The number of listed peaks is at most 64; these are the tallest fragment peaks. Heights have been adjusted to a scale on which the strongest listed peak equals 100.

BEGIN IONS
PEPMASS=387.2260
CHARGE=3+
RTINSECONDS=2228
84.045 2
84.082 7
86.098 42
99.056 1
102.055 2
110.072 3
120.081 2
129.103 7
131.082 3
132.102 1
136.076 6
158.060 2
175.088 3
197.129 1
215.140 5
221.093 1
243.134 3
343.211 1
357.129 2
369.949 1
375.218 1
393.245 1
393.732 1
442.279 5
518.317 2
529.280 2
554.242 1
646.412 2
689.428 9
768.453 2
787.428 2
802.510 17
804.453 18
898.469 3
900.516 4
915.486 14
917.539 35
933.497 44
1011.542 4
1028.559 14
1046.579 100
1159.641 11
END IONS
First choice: LEDRKMVRI
P(correct): 0.99
Modified residues: none | Chemical formula: C49H90N16O14S | Share of listed intensity explained: 59% | Bond coverage: 6 of 8 | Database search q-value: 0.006 | Protein match: NudC domain-containing protein 2 (NUDCD2, Q8WVJ2) | Observed mass: 1158.656 Da
Interpreted peaks: 84.05 [imm(E-H2O)], 84.08 [imm(K-NH3)], 86.10 [imm(L/I)], 102.06 [imm(E)], 132.10 [y1], 215.14 [a2], 243.13 [b2], 393.25 [y6-NH3++], 518.32 [y4], 646.41 [y5], 802.51 [y6], 900.52 [y7-NH3], 917.54 [y7], 1011.54 [b8-NH3], 1046.58 [y8]

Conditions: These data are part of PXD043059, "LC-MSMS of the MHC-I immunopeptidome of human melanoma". The origin of the sample is Homo sapiens. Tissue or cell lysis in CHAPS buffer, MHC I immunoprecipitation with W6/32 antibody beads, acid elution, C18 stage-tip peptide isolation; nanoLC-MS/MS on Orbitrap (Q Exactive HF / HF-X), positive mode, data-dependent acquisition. Sample details: extract: MHC class I immunoprecipitated peptides. The samples were not digested with a protease.